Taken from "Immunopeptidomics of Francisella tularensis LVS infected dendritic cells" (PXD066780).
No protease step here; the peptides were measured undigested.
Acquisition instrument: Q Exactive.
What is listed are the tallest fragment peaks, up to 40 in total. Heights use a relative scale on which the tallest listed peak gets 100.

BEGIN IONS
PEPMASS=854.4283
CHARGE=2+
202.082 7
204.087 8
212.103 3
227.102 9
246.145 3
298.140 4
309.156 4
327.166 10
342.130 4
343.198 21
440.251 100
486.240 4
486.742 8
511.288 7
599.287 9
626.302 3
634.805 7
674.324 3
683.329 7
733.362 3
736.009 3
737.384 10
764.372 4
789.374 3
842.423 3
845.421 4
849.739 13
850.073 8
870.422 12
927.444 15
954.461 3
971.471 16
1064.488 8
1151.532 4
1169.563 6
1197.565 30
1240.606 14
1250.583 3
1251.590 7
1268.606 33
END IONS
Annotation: internal-PN at 212.103, internal-PE at 227.102, y2 at 246.145, internal-PEA at 298.140, internal-PPN at 309.156, y3 at 343.198, y4 at 440.251, b8++ at 486.240, y5 at 511.288, b10++ at 599.287, b11++ at 634.805, b12-H2O++ at 674.324, b12++ at 683.329, b6 at 733.362, y7 at 737.384, a7 at 842.423, precursor-H2O++ at 845.421, b7 at 870.422, b8 at 971.471, b10 at 1197.565, a11 at 1240.606, b11-H2O at 1250.583, b11 at 1268.606
Rank 1: EQRATFHTPEAPPNL
How sure: near certain
Modifications: none
Chemical formula: C75H114N22O24
Calculated mass: 1706.8376 Da
Precursor mass error: +2.6 ppm
Explained intensity: 73%
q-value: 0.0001
Measured neutral mass: 1706.842 Da